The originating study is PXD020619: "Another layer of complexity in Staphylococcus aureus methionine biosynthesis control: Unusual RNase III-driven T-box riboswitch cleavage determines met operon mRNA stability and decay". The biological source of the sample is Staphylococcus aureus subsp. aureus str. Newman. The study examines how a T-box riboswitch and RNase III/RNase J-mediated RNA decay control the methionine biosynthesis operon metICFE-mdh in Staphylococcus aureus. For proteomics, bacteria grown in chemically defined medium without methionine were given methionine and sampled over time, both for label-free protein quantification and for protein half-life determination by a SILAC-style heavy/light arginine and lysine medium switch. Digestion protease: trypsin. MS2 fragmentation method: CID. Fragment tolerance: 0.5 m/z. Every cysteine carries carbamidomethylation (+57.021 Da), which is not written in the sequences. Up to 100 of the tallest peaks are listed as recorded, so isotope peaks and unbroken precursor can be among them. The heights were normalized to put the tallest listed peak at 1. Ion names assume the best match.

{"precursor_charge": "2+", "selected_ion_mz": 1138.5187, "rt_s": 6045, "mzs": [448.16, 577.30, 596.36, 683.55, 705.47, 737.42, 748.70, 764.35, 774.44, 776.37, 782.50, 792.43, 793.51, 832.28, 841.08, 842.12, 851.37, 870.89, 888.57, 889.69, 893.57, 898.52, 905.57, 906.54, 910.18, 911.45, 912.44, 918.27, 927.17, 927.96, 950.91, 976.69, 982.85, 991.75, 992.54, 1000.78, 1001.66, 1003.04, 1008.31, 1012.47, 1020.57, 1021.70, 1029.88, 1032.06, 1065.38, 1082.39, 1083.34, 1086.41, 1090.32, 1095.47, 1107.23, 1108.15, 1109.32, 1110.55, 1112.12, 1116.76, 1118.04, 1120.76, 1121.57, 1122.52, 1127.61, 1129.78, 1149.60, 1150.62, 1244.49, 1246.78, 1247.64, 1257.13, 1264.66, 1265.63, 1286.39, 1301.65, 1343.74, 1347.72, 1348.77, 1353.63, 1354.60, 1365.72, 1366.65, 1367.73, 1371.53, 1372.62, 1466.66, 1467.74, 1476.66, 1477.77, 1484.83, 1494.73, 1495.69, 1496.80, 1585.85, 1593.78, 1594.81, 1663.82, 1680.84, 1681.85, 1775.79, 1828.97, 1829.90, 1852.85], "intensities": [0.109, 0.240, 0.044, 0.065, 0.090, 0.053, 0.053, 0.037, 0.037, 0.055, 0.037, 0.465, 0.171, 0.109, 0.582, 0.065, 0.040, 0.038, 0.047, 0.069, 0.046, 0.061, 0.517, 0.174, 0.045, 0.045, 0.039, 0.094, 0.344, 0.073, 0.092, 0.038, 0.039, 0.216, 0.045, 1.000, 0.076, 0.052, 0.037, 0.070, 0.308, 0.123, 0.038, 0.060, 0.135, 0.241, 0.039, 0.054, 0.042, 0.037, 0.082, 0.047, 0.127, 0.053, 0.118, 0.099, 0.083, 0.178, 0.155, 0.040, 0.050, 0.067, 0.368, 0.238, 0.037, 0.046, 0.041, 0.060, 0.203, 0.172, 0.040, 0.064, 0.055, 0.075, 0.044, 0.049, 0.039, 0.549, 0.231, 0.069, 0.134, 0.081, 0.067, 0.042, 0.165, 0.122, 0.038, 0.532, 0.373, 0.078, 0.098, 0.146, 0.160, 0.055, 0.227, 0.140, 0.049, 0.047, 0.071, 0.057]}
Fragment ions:
- 448.16: y3
- 577.30: y4
- 705.47: y5
- 792.43: y6
- 905.57: y7
- 1020.57: y8
- 1149.60: y9
- 1264.66: y10
- 1365.72: y11
- 1494.73: y12
- 1593.78: y13
- 1680.84: y14
- 841.08: y14(2+)
- 898.52: y15(2+)
- 1852.85: y16
- 927.17: y16(2+)
- 1000.78: y17(2+)
- 596.36: b5
- 782.50: b7
- 911.45: b8
- 1012.47: b9
- 1127.61: b10
- 1371.53: b12
- 1484.83: b13
- 1828.97: b16
- 774.44: y6-H2O
- 888.57: y7-NH3
- 1347.72: y11-H2O
- 1476.66: y12-H2O
- 1663.82: y14-NH3
- 764.35: b7-H2O
- 893.57: b8-H2O
- 1353.63: b12-H2O
- 1466.66: b13-H2O
- 793.51: y6+i
- 906.54: y7+i
- 1021.70: y8+i
- 1150.62: y9+i
- 1265.63: y10+i
- 1348.77: y11-H2O+i
- 1354.60: b12-H2O+i
- 1366.65: y11+i
- 1372.62: b12+i
- 1467.74: b13-H2O+i
- 1477.77: y12-H2O+i
- 1495.69: y12+i
- 1594.81: y13+i
Peptide call: LYFGDSVETDEDISKEWSR
Confidence in the match: very strong
Intensity explained: 69%
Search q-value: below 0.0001